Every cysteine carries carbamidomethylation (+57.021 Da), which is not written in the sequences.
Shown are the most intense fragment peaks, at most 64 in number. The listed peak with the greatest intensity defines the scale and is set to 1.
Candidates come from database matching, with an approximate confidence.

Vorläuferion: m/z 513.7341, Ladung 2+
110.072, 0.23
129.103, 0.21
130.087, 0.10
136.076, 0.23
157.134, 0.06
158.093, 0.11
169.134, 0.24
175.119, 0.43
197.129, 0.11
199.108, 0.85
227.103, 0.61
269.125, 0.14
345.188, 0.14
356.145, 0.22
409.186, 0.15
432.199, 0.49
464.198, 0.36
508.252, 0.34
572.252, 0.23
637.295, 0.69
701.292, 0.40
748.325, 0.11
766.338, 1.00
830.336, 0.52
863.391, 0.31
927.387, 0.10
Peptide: VPEEYSM(ox)R
Assignment confidence: 0.99
PTMs: oxidation on M7 | Elemental formula: C43H67N11O16S | Theoretical neutral mass: 1025.4488 Da | Mass error: +4.7 ppm | Backbone bonds with an ion: 6 of 7 | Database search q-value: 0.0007 | Organism: Equus caballus | Neutral mass: 1025.454 Da
Annotated peaks: 136.076: imm Y; 158.093: y1-NH3; 169.134: a2; 175.119: y1; 197.129: b2; 345.188: y3-CH4SO; 356.145: internal-PEE; 409.186: y3; 432.199: y7-CH4SO^2; 464.198: y7^2; 508.252: y4-CH4SO; 572.252: y4; 637.295: y5-CH4SO; 701.292: y5; 766.338: y6-CH4SO; 830.336: y6; 863.391: y7-CH4SO; 927.387: y7

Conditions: The sample was prepared from Equus caballus. Conditions of this sample: material: synovial fluid; extract: native (no depletion). Proteins were subjected to digestion with trypsin. Instrument for these spectra: Q Exactive.